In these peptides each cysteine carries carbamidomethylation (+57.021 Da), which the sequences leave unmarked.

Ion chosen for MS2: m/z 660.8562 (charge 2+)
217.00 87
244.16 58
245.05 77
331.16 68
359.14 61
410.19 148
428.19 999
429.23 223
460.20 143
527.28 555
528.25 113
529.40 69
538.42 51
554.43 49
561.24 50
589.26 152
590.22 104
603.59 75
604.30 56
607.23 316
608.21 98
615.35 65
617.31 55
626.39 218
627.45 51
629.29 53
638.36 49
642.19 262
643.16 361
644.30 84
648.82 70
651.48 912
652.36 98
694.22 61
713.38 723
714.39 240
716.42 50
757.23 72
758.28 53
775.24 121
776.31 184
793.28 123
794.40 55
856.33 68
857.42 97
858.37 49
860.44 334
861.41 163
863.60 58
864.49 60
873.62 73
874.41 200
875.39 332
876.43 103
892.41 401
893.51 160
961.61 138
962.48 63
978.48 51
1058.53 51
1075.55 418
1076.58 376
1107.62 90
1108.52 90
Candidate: IMNTFSVVPSPK with an M+1 precursor
Estimated probability: 90%
Other possibilities: TTQNLRM(ox)TIAR - 5%
More than one sequence is compatible with the scan.
PTMs: none | Formula: C60H98N14O17S | Monoisotopic mass: 1318.6955 Da | Share of listed intensity explained: 75%
Assigned peaks under the best match:
217.00  a2
244.16  y2
245.05  b2
359.14  b3
410.19  y4-H2O
428.19  y4
429.23  y4 isotope
460.20  b4
527.28  y5
528.25  y5 isotope
538.42  y10 2+
589.26  b5-H2O
607.23  b5
608.21  b5 isotope
626.39  y6
627.45  y6 isotope
651.48  prec-H2O 2+
694.22  b6
713.38  y7
714.39  y7 isotope
775.24  b7-H2O
776.31  b7-NH3
793.28  b7
794.40  b7 isotope
860.44  y8
861.41  y8 isotope
864.49  a8
874.41  b8-H2O
875.39  b8-NH3
876.43  b8-NH3 isotope
892.41  b8
893.51  b8 isotope
961.61  y9
962.48  y9 isotope
1075.55  y10

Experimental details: Biological source: Rattus norvegicus. Conditions of this sample: strain: Brown Norway; material: retina. The protease here was trypsin. Source instrument: LTQ Orbitrap Velos. Fragment masses are of low resolution, good to about 0.5 m/z.